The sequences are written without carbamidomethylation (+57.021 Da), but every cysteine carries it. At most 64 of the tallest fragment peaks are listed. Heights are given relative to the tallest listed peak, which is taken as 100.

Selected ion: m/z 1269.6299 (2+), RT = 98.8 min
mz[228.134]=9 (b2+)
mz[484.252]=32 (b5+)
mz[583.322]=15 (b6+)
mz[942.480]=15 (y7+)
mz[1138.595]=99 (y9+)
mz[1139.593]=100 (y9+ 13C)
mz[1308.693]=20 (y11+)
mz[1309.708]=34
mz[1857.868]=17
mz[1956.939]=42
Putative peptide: NLNAAVVDCCIGIPVYFTDLQR
Match probability: 90%
Chemical formula: C111H176N30O34S2; Theoretical neutral mass: 2537.2407 Da; Precursor error: +1.8 ppm; Matched intensity: 76%; Bond coverage: 6 of 21; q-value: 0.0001; Source protein: Uncharacterized protein (LOC101265903, A0A3Q7J9R5); Location: 132-153; Protein's organism: Solanum lycopersicum; Neutral mass: 2537.245 Da

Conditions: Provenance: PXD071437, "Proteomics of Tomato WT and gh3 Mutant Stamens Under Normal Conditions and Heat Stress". The sample is from Solanum lycopersicum. Recorded for this sample: strain: Micro-Tom; material: stamens from 10 mm floral buds. Cleaved with trypsin. Spectra were acquired on Q Exactive.